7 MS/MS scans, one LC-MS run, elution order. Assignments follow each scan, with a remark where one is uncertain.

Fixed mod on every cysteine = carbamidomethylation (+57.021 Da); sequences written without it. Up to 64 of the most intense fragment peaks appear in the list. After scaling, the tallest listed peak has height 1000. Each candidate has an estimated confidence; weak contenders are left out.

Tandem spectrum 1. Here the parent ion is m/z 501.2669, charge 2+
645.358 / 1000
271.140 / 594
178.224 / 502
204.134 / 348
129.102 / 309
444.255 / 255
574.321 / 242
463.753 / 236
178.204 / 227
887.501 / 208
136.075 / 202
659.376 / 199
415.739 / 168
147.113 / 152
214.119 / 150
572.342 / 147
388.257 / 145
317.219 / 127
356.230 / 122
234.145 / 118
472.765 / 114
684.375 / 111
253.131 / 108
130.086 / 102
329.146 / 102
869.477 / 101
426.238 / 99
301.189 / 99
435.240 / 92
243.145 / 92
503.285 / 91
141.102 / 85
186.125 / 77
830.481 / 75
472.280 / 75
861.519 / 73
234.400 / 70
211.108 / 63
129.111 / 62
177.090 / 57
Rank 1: AQAEVEGLGK
Confidence: moderate
Other contenders: none
Assignments: y1-H2O 129.10, y1-NH3 130.09, y1 147.11, y2-H2O 186.13, y2 204.13, a3 243.15, b3-H2O 253.13, b3 271.14, y3 317.22, internal QAE 329.15, y4-H2O 356.23, y5 503.29

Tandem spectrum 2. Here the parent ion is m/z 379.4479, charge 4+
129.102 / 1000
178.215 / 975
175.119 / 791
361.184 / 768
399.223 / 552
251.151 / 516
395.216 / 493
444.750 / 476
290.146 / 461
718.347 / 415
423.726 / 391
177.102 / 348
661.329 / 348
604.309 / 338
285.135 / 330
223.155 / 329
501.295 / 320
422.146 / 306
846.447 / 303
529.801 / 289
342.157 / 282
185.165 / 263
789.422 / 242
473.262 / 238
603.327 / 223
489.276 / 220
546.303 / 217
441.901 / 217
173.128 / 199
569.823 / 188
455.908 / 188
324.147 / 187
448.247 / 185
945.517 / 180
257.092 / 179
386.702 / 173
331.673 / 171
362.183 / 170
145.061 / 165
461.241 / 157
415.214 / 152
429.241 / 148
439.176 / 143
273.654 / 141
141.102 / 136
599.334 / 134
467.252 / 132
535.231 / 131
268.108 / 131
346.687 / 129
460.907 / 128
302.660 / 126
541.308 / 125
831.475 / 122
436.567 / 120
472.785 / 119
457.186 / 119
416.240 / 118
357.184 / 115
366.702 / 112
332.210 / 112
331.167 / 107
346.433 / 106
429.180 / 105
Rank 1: DGFHLVK[GG]DKADR
Confidence: moderate
Other contenders: DGFHLVKDK[GG]ADR (very weak)
Taxon: Homo sapiens
Assignments (first sequence): a2 145.06, y1 175.12, y2 290.15, y5++ 302.66, internal GFH 342.16, y3 361.18, y9+++ 399.22, y6-NH3++ 415.21, y6++ 423.73, b4-H2O 439.18, y10+++ 448.25, b4 457.19, y11+++ 467.25, y7++ 473.26, y4 489.28, y8++ 529.80, y5 604.31, y6 846.45, y7 945.52

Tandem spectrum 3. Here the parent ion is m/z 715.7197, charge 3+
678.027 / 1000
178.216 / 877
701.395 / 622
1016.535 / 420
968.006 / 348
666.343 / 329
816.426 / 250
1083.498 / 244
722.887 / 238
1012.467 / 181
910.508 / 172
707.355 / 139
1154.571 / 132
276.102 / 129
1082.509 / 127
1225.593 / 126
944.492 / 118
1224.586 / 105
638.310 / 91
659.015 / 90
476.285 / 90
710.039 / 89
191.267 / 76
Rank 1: IPFIRPADQYKDPQSK[GG]K
Confidence: strong
Other contenders: none
Explained intensity: 54%; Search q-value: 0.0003; Taxon: Homo sapiens
Assignments: y3 476.29, y16+++ 678.03, y5 701.40, p-NH3+++ 710.04, b12++ 722.89, y6 816.43, b8 910.51, y15++ 968.01, y16++ 1016.54

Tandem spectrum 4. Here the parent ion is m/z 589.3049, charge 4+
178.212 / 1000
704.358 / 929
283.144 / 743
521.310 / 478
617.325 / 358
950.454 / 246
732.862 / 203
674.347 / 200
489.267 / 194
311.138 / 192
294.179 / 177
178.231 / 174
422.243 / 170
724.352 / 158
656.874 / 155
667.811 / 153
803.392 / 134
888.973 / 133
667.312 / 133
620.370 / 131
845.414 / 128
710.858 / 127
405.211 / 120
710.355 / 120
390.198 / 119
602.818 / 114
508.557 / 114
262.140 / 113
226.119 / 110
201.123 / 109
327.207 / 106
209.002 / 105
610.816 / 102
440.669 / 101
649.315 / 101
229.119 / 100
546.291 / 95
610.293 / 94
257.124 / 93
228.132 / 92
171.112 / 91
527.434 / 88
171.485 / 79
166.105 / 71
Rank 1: YFSEADK[GG]IKVAQGVSGAVQDK
Confidence: weak
Other contenders: YFSEADKIK[GG]VAQGVSGAVQDK (weak)
Taxon: Homo sapiens
Assignments (first sequence): internal GAV 228.13, internal AQG 257.12, y2 262.14, a2 283.14, b2 311.14, y3 390.20, y4 489.27, y6 617.33, y7 704.36

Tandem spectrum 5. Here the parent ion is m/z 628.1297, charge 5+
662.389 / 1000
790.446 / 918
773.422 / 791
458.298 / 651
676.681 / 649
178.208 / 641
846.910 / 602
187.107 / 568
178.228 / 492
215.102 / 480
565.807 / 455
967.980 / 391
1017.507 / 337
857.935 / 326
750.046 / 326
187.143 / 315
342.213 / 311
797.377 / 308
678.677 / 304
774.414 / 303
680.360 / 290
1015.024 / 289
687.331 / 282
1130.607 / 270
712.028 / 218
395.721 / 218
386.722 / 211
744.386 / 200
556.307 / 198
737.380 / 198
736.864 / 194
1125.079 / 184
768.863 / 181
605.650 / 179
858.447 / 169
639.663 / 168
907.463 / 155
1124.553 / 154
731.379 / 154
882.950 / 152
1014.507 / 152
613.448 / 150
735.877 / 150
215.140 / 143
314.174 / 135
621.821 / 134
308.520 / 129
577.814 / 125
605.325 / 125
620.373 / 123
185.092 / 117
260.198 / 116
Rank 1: DVVK[GG]VGAVDADKHHSLGGQYGVQGFPTIK
Confidence: strong
Other contenders: none
Explained intensity: 46%; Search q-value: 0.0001; Taxon: Homo sapiens
Assignments: a2 187.11, internal TI-CO 187.14, b2 215.10, internal TI 215.14, y2 260.20, b3 314.17, internal VK[GG] 342.21, y7-H2O++ 386.72, y7++ 395.72, y4 458.30, b4 556.31, y6 662.39, b19+++ 676.68, b21+++ 750.05, y7-NH3 773.42, y7 790.45, b19++ 1014.51, b21++ 1124.55

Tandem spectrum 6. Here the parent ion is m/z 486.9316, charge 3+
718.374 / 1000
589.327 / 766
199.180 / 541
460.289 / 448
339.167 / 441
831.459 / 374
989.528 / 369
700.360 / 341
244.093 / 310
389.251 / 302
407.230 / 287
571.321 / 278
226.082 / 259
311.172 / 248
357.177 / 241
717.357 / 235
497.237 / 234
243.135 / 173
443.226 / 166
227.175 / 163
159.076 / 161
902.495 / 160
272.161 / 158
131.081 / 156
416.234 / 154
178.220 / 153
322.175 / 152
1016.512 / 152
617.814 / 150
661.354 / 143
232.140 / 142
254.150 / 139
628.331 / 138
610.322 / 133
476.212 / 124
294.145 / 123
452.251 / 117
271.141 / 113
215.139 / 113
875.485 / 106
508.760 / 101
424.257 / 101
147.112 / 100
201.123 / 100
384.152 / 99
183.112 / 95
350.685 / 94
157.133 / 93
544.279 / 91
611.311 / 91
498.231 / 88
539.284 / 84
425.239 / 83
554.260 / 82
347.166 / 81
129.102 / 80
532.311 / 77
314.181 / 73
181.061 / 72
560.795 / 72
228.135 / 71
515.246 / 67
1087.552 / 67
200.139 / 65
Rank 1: ENLISALEEAK[GG]K
Confidence: very strong
Other contenders: none
Explained intensity: 72%; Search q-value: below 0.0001; Taxon: Homo sapiens
Assignments: y1-H2O 129.10, internal SA-CO 131.08, y1 147.11, internal SA 159.08, internal IS-H2O 183.11, internal LI-CO 199.18, internal NL-CO 200.14, internal IS 201.12, internal LE-CO 215.14, b2-H2O 226.08, internal LI 227.18, internal NL 228.14, internal LE 243.14, b2 244.09, internal ISA-H2O 254.15, internal ISA 272.16, internal AK[GG] 314.18, b3-H2O 339.17, y5-H2O++ 350.69, b3 357.18, y2 389.25, y6-H2O++ 407.23, y6++ 416.23, internal EAK[GG] 443.23, b4-H2O 452.25, y3 460.29, b5-H2O 539.28, y4-H2O 571.32, y4 589.33, b6-H2O 610.32, b6 628.33, y5-H2O 700.36, y5 718.37, y6 831.46, y7 902.50, y8 989.53

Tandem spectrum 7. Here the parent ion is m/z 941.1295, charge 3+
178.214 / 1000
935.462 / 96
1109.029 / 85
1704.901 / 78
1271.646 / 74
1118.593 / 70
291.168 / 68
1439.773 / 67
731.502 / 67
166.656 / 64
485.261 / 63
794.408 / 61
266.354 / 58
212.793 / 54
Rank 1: YRREM[Oxidation]LAHGGGREPM[Oxidation]LMVEGMLQK
Confidence: very weak
Other contenders: YRREMLAHGGGREPMLM[Oxidation]VEGM[Oxidation]LQK (very weak); YRREMLAHGGGREPM[Oxidation]LMVEGM[Oxidation]LQK (very weak); YRREMLAHGGGREPM[Oxidation]LM[Oxidation]VEGMLQK (very weak)
Assignments (first sequence): y8 935.46, y20++ 1109.03

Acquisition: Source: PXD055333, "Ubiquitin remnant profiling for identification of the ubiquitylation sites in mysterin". This sample is of Homo sapiens origin. Sample details: strain: HEK293T; material: cells; genotype: mysterin RZ finger mutant (H4509A) overexpression; extract: K-ε-GG ubiquitin remnant peptide enrichment. Enzymatic digestion was performed using trypsin. Acquisition details: instrument Orbitrap Fusion Lumos, fragmentation HCD.